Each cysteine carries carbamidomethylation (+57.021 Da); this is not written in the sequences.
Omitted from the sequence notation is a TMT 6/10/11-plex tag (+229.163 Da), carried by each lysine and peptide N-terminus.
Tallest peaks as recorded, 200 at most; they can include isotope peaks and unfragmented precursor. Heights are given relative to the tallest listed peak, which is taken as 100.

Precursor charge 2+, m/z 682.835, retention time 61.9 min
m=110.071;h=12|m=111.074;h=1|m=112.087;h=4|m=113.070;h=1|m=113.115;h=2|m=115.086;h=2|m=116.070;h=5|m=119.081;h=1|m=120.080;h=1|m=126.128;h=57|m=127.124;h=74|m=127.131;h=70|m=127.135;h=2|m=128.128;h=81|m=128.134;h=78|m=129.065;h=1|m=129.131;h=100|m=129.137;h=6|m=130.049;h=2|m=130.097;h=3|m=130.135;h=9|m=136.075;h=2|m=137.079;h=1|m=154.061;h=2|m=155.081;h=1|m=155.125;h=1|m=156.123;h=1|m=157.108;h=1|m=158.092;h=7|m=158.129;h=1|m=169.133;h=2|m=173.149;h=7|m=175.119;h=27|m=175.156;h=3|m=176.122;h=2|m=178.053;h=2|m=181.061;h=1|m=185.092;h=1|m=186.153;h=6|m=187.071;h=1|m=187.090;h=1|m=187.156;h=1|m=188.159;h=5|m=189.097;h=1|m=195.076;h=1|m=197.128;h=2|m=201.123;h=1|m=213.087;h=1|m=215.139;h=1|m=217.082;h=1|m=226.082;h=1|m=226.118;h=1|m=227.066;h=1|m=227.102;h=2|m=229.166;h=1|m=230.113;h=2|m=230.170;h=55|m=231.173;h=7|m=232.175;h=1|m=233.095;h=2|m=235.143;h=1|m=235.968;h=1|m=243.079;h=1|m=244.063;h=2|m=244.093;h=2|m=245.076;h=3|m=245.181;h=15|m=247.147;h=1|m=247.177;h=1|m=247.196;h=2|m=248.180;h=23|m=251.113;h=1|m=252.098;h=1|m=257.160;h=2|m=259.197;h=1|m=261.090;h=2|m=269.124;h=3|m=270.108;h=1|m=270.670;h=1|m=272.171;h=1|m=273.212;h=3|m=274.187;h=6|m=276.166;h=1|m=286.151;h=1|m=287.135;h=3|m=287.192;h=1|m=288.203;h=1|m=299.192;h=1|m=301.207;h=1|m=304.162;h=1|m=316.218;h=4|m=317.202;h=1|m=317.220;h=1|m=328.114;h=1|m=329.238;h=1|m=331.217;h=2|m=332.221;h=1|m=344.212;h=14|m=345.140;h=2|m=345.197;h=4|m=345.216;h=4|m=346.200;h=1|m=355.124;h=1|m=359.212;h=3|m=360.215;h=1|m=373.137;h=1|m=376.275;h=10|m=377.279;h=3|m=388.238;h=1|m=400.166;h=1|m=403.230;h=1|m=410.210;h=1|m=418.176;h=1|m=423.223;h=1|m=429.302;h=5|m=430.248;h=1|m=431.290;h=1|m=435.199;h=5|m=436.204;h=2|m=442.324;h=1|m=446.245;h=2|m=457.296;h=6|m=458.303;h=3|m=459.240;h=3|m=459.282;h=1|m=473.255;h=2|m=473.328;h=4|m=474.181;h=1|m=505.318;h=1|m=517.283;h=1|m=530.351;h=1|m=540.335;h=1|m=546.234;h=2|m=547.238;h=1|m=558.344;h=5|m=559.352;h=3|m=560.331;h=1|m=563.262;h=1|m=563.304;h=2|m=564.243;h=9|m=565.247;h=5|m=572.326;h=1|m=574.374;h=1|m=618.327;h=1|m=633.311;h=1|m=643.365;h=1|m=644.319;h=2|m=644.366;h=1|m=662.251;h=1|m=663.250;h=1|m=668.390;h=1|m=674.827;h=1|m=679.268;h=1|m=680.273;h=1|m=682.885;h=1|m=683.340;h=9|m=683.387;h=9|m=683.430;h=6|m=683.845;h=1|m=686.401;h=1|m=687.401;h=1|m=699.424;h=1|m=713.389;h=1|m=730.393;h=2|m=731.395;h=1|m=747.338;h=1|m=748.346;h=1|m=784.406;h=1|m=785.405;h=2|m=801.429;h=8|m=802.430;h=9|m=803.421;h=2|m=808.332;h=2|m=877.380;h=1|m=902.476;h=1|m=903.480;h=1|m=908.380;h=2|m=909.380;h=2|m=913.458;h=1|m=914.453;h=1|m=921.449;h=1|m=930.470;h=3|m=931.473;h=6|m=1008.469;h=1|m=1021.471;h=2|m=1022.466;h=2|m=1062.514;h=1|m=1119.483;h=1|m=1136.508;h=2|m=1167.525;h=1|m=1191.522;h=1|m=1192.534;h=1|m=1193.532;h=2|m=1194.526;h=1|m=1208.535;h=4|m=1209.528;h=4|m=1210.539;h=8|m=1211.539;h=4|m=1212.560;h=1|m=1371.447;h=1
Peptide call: NLTQDEMQ(deam)R (confidence 0.99)
Chemical formula: C52[13C]4H94N15[15N]O21S; Calculated monoisotopic mass: 1363.6605 Da; Cleavages seen: 8 of 8; Measured neutral mass: 1363.655 Da
Marked peaks: reporter ion (129.131) | reporter ion (128.128) | reporter ion (128.134) | reporter ion (127.124) | reporter ion (127.131) | reporter ion (126.128) | intact tag (230.170) | y1 (175.119) | b1 (344.212) | y4 (564.243) | reporter ion (130.135) | b5 (801.429) | y1-NH3 (158.092) | intact tag 13C (231.173) | b2 (457.296) | reporter ion (129.137) | y4 13C (565.247) | b3 (558.344) | y3 (435.199) | a2 (429.302) | imm. R-NH3 (112.087) | a1 (316.218) | b1 13C (345.216) | b2 13C (458.303) | b6 (930.470) | b3 13C (559.352) | y2-NH3 (287.135) | y1 13C (176.122) | internal-TQD (345.140) | y4-H2O (546.234) | y7 13C (909.380) | reporter ion (127.135) | y7 (908.380) | y3 13C (436.204) | a3 (530.351) | y2 (304.162) | internal-QDE (373.137) | b3-H2O (540.335) | y1-H2O (157.108) | internal-QDE-H2O (355.124) | b4 (686.401) | y3-NH3 (418.176) | a6 (902.476) | intact tag 13C2 (232.175) | internal-TQDE (474.181) | y4-H2O 13C (547.238) | b4-H2O (668.390) | a1 13C (317.220) | y2-H2O (286.151) | y5 (679.268) | b5-NH3 (784.406)

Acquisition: The analysed material came from Homo sapiens. Experimental condition: strain: HuCCT1; material: biliary tract cancer cells; extract: whole proteome. Protease used: trypsin. Measurements were performed with Q Exactive as the instrument.